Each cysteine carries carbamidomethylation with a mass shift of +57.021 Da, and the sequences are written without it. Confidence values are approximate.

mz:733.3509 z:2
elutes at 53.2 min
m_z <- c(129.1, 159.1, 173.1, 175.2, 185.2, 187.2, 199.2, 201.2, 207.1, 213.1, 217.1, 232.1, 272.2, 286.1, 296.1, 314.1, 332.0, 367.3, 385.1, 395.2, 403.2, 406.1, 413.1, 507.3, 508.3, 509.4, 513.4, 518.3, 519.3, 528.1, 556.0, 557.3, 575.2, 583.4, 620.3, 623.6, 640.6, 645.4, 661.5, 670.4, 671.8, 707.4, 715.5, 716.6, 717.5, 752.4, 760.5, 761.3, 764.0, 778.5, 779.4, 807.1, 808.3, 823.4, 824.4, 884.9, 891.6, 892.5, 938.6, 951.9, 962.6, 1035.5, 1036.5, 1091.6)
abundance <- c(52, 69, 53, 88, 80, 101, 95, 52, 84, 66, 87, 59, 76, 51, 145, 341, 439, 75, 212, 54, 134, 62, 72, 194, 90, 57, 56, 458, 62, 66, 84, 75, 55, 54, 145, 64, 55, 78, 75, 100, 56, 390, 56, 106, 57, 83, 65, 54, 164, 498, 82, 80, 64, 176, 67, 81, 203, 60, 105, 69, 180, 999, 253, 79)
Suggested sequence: GTSEEALASLTCAR (0.99)
Modifications: only the fixed ones
Molecular formula: C58H100N18O24S
Calculated monoisotopic mass: 1464.6879 Da
Precursor error: -0.4 ppm
Intensity explained: 28%
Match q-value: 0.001
Peaks accounted for: y7+ 778.5 | y6+ 707.4 | y8+ 891.6 | y4+ 507.3 | y9+ 962.6 | y5+ 620.3 | b7-H2O+ 670.4 | y4+ iso1 508.3 | y1+ 175.2 | y7+ iso1 779.4 | y10+ 1091.6 | b6-H2O+ 557.3 | b2+ 159.1 | y7-H2O+ 760.5 | y8+ iso1 892.5 | b6+ 575.2

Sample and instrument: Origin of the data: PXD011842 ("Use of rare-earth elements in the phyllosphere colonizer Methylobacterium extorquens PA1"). Material from Methylorubrum extorquens PA1 was analysed. Sample conditions: strain: PA1; material: bacterial cells. Digestion was done with trypsin. Recorded with HCD fragmentation (instrument: Orbitrap Fusion). The fragment scans are low resolution (about ±0.5 m/z).